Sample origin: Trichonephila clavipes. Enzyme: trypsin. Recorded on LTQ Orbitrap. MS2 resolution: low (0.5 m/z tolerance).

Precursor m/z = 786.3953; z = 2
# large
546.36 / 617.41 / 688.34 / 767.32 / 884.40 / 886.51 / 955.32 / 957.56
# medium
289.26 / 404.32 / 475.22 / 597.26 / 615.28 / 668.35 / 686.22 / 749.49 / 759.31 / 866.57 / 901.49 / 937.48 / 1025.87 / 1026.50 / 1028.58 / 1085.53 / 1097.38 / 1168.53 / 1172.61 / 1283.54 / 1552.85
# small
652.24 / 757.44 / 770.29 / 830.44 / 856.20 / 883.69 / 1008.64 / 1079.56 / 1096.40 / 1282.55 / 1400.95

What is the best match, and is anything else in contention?
LGGVSDAAAAAAAAADGGR
Est. probability: 0.99

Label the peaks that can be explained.
y8 at 688.34 | y7 at 617.41 | y6 at 546.36 | b11 at 884.40 | b12 at 955.32 | b13 at 1026.50 | y5 at 475.22 | y3 at 289.26 | b14 at 1097.38 | b11-H2O at 866.57 | b16 at 1283.54 | y4 at 404.32 | b15 at 1168.53 | b12-H2O at 937.48 | y11 at 901.49 | y9 at 759.31 | y10 at 830.44 | b14-H2O at 1079.56 | b13-H2O at 1008.64 | a11 at 856.20

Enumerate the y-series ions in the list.
y3, y4, y5, y6, y7, y8, y9, y10 and y11.